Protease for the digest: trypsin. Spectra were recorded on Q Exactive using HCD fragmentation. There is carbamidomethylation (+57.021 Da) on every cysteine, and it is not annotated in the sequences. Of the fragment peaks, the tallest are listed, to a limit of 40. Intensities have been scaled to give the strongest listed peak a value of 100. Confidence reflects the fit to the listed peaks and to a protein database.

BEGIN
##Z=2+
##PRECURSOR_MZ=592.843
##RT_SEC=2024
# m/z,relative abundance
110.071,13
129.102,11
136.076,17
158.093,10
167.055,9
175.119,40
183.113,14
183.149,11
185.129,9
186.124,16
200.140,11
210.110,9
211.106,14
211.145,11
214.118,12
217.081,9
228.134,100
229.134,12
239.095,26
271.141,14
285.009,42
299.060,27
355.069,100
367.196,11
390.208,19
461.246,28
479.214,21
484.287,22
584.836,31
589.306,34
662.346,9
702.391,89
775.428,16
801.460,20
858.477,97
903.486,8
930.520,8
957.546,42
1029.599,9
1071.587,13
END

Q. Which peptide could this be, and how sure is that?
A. INVGVLQAGTGR - confident, 99%

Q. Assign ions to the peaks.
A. 158.093 -> y(1)-NH3; 175.119 -> y(1); 186.124 -> int. NV-CO; 200.140 -> a(2); 211.106 -> b(2)-NH3; 214.118 -> int. NV; 228.134 -> b(2); 271.141 -> int. NVG; 367.196 -> b(4)-NH3; 390.208 -> y(4); 461.246 -> y(5); 589.306 -> y(6); 702.391 -> y(7); 801.460 -> y(8); 858.477 -> y(9); 957.546 -> y(10); 1071.587 -> y(11)